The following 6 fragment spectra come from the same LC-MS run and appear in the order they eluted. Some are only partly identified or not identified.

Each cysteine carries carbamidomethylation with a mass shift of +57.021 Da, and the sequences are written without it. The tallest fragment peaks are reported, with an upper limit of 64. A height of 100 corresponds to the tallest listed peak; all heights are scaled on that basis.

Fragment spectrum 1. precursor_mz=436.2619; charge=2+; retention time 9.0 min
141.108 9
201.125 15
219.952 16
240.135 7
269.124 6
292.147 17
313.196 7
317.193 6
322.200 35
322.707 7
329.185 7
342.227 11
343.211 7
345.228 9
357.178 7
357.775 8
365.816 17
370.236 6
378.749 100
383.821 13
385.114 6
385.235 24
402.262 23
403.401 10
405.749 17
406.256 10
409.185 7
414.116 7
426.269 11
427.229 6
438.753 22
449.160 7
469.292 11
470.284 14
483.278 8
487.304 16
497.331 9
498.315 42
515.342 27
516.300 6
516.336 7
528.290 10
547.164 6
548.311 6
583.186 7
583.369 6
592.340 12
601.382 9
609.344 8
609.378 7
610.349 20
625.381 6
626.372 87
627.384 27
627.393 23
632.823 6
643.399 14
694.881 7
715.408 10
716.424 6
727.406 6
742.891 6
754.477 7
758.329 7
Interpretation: DIQLARR
Certainty: uncertain
Marked peaks:
402.262 y(3)
515.342 y(4)
643.399 y(5)
322.200 y(5)++
378.749 y(6)++
357.178 b(3)
385.235 y(3)-NH3
497.331 y(4)-H2O
498.315 y(4)-NH3
626.372 y(5)-NH3
370.236 y(6)-NH3++
201.125 a(2)
329.185 a(3)
426.269 int(IQLA)
469.292 int(QLAR)

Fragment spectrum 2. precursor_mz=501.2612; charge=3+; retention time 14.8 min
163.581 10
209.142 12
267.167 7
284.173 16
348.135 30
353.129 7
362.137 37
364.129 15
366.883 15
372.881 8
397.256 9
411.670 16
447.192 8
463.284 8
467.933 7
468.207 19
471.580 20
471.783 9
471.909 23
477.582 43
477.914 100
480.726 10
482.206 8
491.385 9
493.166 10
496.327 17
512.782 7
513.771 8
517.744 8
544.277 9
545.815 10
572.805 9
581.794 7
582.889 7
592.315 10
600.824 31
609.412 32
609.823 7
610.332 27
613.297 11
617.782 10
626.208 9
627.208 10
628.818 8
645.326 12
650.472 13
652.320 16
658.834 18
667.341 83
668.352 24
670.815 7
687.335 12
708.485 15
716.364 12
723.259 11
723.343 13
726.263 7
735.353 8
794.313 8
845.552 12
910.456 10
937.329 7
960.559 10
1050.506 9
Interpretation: no confident match

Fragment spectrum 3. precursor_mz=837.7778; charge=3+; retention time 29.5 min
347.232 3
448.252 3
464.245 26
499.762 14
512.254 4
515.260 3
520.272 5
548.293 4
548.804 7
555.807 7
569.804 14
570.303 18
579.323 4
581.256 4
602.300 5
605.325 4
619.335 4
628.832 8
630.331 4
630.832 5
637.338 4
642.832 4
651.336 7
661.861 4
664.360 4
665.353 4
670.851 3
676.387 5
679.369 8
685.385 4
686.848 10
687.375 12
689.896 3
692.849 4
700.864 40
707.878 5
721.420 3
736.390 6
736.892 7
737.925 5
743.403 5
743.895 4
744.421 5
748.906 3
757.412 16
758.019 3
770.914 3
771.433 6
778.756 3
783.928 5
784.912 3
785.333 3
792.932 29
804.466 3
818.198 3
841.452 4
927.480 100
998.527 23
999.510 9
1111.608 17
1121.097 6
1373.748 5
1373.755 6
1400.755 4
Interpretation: no confident match

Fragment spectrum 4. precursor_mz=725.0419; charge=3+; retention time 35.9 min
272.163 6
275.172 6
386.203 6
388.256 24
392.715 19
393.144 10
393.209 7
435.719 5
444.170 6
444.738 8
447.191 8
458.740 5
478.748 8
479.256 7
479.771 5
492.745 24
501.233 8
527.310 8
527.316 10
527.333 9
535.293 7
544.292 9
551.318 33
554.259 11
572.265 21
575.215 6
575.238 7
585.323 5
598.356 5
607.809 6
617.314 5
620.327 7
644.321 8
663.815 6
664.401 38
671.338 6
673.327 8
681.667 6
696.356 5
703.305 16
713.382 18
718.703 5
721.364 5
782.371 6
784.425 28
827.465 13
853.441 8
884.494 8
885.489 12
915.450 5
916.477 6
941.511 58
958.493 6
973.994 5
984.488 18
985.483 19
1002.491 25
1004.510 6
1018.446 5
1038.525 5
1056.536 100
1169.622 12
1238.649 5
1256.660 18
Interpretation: no reliable match
Part of the spectrum fits: IVKGEADAMSLDGGYLYIAGK [z=3] - y(3) 275.172, y(4) 388.256, b(5) 527.316, y(5) 551.318, b(6) 598.356, y(6) 664.401, b(7) 713.382, b(8) 784.425, y(7) 827.465, y(9) 941.511, b(10) 1002.491, y(10) 1056.536, y(11) 1169.622, y(12) 1256.660

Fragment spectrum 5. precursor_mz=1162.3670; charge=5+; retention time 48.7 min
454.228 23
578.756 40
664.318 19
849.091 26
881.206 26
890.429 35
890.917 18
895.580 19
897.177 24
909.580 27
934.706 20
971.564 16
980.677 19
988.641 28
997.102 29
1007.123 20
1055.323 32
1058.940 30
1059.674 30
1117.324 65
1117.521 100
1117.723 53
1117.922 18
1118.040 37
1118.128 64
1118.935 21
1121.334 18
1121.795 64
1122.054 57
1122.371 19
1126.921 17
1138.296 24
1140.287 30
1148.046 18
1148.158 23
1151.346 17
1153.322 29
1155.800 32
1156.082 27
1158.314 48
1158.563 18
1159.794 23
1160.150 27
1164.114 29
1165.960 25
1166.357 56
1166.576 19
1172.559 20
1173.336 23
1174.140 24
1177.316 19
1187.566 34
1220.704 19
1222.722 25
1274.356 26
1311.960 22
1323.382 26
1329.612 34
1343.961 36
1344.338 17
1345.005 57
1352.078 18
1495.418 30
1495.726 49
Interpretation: unidentified

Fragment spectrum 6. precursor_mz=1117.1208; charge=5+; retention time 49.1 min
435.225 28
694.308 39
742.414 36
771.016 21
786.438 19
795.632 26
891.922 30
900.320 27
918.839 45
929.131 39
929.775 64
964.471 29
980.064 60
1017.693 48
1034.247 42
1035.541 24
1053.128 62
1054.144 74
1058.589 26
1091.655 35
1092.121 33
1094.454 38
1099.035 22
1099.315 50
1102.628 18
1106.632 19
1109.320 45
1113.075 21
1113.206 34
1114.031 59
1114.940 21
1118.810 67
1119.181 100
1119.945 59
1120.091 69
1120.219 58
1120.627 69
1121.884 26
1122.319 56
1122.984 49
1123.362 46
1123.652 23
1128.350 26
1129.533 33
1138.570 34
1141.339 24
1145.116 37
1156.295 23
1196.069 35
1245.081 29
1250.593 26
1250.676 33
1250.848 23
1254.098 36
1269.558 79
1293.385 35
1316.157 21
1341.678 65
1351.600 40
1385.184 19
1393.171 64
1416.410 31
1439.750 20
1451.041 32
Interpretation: no reliable match

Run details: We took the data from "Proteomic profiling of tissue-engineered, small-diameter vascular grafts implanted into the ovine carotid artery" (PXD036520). The sample material stems from Ovis aries. The digesting enzyme was trypsin. Spectra from timsTOF Pro.